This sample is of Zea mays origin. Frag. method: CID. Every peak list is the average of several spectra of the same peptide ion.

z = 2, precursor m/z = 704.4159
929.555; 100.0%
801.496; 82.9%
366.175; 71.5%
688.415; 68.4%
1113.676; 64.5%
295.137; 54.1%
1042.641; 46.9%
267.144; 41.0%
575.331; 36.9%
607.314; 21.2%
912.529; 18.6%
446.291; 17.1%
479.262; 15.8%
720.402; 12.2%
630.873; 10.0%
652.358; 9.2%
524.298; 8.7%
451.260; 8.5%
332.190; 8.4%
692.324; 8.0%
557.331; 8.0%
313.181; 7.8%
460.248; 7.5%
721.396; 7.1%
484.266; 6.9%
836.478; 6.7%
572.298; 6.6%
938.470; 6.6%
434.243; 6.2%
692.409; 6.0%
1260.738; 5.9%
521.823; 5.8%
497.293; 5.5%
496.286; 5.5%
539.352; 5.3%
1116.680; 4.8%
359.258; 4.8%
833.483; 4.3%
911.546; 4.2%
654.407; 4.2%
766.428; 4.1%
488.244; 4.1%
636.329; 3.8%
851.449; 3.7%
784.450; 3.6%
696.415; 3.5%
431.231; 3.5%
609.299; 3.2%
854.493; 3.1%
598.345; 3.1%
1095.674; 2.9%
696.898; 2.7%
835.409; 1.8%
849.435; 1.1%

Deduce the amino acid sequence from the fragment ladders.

Precursor m/z 704.4159, charge 2+, neutral mass 1406.817 Da.

Take water plus a proton (19.018) as the start and read the y series from the C-terminus:
y 359.258: +340.240 = residues left unassigned
y 446.291: +87.033 = S
y 575.331: +129.040 = E
y 688.415: +113.084 = L/I
y 801.496: +113.081 = L/I
y 929.555: +128.059 = Q
y 1042.641: +113.086 = L/I
y 1113.676: +71.035 = A
y 1260.738: +147.062 = F
Taking the last y ion from MH+ leaves 147.09 = F

With a proton (1.007) as the starting point, the b ladder from the N-terminus reads:
b2 295.137: +294.130 = tentatively F + F
b3 366.175: +71.038 = A
b4 479.262: +113.087 = L/I
b5 607.314: +128.052 = Q
b6 720.402: +113.088 = L/I
b7 833.483: +113.081 = L/I

What the steps support is FFALQLLES(340.240 Da); they leave the rest open. Mass does not tell L from I, so L stands for either.

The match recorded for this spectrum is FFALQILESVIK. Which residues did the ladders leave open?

340.240 = VIK (calculated 340.247)
Calculated mass 1406.817 Da; observed 1406.817 Da.

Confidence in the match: near certain
Ion assignments:
| m/z | ion |
|---|---|
| 929.555 | y8 |
| 801.496 | y7 |
| 366.175 | b3 |
| 688.415 | y6 |
| 1113.676 | y10 |
| 295.137 | b2 |
| 1042.641 | y9 |
| 267.144 | a2 |
| 575.331 | y5 |
| 607.314 | b5 |
| 912.529 | y8-NH3 |
| 446.291 | y4 |
| 479.262 | b4 |
| 720.402 | b6 |
| 630.873 | y11++ |
| 451.260 | a4 |
| 332.190 | int. FAL |
| 557.331 | y10++ |
| 313.181 | int. ALQ |
| 460.248 | int. FALQ |
| 721.396 | b6 isotope |
| 484.266 | int. QILE |
| 692.409 | a6 |
| 1260.738 | y11 |
| 521.823 | y9++ |
| 359.258 | y3 |
| 833.483 | b7 |
| 911.546 | y8-H2O |
| 1095.674 | y10-H2O |